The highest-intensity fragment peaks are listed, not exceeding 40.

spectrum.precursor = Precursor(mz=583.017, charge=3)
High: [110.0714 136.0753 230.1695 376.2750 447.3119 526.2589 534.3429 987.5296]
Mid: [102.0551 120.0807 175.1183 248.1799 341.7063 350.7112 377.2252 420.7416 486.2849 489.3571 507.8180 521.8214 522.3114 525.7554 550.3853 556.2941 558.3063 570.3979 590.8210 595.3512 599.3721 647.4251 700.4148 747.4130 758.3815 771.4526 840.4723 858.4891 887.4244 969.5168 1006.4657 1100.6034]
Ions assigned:
| m/z | ion |
|---|---|
| 376.2750 | y1 +K(+229.16) |
| 447.3119 | y2 +A |
| 534.3429 | y3 +S |
| 647.4251 | y4 +L |
| 486.2849 | b2 +(+229.16)-QQ |
| 599.3721 | b3 +I |
| 700.4148 | b4 +T |
| 771.4526 | b5 +A |
| 858.4891 | b6 +S |
| 987.5296 | b7 +E |
| 1100.6034 | b8 +L |
| 840.4723 | b6-H2O |
| 969.5168 | b7-H2O |
| 102.0551 | imm E |
| 230.1695 | tag ion |
Candidate sequences:
1. (+229.16)-QQITASELLSAK(+229.16) - 99%
PTMs: a TMT 6/10/11-plex tag on the N-terminus and a TMT 6/10/11-plex tag on K12; Calculated mass: 1746.0293 Da; Intensity explained: 49%; Bonds covered: 10 of 11; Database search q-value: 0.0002; Protein match: Epiplakin 1 (LOC121109863, A0A8V0XU44); Protein positions: 2226-2237; Neutral mass: 1746.029 Da; Residues whose order the peaks leave open: Q1-Q2

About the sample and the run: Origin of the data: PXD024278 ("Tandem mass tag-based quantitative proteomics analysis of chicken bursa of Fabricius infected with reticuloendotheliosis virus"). Source species: Gallus gallus. Recorded for this sample: strain: specific-pathogen-free chicken; material: bursa of Fabricius; fraction: 5. Cleavage enzyme: trypsin. Setup: Q Exactive Plus, HCD.